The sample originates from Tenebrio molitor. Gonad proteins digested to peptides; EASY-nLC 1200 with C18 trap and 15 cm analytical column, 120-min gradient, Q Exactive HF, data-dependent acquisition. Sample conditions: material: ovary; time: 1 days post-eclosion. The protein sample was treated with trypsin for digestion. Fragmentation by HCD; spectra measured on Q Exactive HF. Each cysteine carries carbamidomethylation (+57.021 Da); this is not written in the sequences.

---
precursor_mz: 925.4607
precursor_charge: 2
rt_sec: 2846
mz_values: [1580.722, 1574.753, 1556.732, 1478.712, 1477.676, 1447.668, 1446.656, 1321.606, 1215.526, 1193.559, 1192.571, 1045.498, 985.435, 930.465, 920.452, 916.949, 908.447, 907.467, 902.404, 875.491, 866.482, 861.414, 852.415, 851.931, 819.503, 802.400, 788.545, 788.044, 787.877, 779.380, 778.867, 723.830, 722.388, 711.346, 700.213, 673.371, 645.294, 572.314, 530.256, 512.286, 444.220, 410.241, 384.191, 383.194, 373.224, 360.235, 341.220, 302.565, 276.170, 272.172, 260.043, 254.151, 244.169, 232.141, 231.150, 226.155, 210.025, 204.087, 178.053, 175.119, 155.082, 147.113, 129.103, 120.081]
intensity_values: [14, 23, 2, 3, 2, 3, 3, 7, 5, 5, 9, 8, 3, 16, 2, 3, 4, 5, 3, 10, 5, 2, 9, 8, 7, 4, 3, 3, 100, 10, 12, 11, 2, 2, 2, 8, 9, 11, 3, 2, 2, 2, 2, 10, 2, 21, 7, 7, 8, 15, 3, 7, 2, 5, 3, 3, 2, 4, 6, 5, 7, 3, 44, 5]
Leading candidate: FKPGVEFDQETPDGRK
Confidence: 99%
Modified residues: none; Backbone bonds with an ion: 12 of 15; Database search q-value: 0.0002; Organism: Tenebrio molitor; Precursor neutral mass: 1848.907 Da; Order taken from the database: G4-V5, P12-D13, G14-R15
Annotation: 147.113 -> y1, 360.235 -> y3, 572.314 -> y5, 673.371 -> y6, 802.400 -> y7, 930.465 -> y8, 1045.498 -> y9, 1192.571 -> y10, 1321.606 -> y11, 1477.676 -> y13, 1574.753 -> y14, 787.877 -> y14++, 851.931 -> y15++, 276.170 -> b2, 373.224 -> b3, 920.452 -> b8, 852.415 -> b15++, 129.103 -> y1-H2O, 1556.732 -> y14-H2O, 778.867 -> y14-H2O++, 512.286 -> b5-NH3, 916.949 -> precursor-NH3++, 155.082 -> internal-PG, 226.155 -> internal-KP, 254.151 -> internal-PGV, 383.194 -> internal-PGVE, 120.081 -> Imm-F